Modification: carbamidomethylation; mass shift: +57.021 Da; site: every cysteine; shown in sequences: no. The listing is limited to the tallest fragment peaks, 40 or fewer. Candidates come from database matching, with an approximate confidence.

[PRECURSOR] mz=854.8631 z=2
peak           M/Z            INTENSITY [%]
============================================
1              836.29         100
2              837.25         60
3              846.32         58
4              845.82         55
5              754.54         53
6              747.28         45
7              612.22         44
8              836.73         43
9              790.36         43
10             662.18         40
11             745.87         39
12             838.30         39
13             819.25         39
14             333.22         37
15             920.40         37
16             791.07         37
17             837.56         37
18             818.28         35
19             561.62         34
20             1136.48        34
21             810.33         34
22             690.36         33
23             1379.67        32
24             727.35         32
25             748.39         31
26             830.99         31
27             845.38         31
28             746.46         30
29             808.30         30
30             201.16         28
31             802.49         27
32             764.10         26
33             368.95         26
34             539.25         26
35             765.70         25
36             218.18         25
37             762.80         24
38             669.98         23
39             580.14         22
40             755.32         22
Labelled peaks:
y2 +AK	218.18
y3 +D	333.22
y7	748.39
y9 +GD	920.40
y11 +SE	1136.48
y14 +GGE	1379.67
y14++	690.36
y16++ +EE	819.25
b15++	746.46
b2 or y2-NH3	201.16
p-H2O++	845.82
Sequences that fit:
  AEEGGESEGDASEKDAK - high, 99%
Intensity explained: 26%; Bond coverage: 7 of 16; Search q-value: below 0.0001; Source protein: 17S U2 SnRNP complex component HTATSF1 (Htatsf1, Q8BGC0); Location: 435-451; Species: Mus musculus; Measured neutral mass: 1707.712 Da; Order not fixed by the main ion series: G4-E6, S7-E8, G9-D10, A11-K14, A16-K17

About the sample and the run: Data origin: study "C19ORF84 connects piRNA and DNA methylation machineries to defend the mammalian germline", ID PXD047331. Taxon: Mus musculus. Cleaved with trypsin. Fragmentation by HCD; spectra measured on Orbitrap Fusion Lumos. Fragment masses are of low resolution, good to about 0.5 m/z.